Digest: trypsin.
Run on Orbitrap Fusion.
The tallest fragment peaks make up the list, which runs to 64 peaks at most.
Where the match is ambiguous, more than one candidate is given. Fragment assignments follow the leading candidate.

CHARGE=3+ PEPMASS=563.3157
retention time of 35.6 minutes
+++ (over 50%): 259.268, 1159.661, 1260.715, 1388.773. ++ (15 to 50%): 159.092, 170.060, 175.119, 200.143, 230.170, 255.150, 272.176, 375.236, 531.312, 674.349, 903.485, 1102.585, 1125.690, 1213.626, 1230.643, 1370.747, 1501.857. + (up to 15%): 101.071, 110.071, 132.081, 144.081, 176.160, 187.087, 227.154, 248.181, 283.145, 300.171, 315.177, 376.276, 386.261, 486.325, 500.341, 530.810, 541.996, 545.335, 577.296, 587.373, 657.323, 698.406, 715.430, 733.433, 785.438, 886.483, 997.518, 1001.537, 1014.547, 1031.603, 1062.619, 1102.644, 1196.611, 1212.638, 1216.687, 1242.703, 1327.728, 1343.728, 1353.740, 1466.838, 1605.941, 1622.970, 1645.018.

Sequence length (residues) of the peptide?
A total of 13 residues.

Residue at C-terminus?
Residue: arginine (R).

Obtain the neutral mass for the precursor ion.
A neutral mass of 1686.925 Da follows from (m/z − 1.00728) × 3.

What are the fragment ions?
101.071: Imm-Q, 159.092: Imm-W, 175.119: y(1), 230.170: intact tag, 272.176: a(2), 300.171: b(2), 375.236: y(3), 486.325: int(GAK[+229.1629]), 577.296: y(5), 587.373: int(TGAK[+229.1629]), 674.349: y(6), 1031.603: y(7), 1102.644: y(8), 1159.661: y(9), 1242.703: y(10)-H2O, 1260.715: y(10), 1388.773: y(11), 1501.857: y(12)

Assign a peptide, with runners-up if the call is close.
WLQTGAK[+229.1629]PSDTVR, 99%

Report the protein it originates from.
Small ribosomal subunit protein bS16 (rpsP, P21474), residues 59 to 71.